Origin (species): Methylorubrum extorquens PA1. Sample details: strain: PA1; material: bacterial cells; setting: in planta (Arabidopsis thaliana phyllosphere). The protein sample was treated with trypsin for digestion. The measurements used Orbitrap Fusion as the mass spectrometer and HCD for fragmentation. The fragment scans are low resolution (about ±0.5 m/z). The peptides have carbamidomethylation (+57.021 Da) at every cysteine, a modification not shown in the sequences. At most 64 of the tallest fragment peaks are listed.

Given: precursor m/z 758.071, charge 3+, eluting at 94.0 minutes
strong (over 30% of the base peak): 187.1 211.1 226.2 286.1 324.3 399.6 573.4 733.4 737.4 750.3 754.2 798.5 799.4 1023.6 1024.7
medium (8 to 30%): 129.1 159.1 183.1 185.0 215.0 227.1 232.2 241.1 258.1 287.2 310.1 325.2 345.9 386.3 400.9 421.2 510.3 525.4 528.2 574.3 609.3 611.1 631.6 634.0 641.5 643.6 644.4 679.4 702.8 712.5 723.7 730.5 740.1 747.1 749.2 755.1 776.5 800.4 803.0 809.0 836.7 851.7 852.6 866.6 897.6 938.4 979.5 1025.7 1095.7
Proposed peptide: DAVLPILPETEAPQPGAPGPFR
Match probability: 90%
Monoisotopic mass: 2271.1899 Da
Intensity explained: 30%
Bond coverage: 7 of 21
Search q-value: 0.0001
Protein: Methyltransferase type 11 (Mchl_1159, B7KPG4)
Organism: Methylorubrum extorquens
Observed mass: 2271.191 Da
Order taken from the database: D1-A2, L4-I6, L7-A12, P13-Q14, P15-G16, P18-R22
Peaks accounted for: 573.4 -> y5, 644.4 -> y6, 798.5 -> y8, 1023.6 -> y10, 187.1 -> b2, 286.1 -> b3, 609.3 -> b6, 159.1 -> a2, 258.1 -> a3, 574.3 -> y5 M+1, 799.4 -> y8 M+1, 1024.7 -> y10 M+1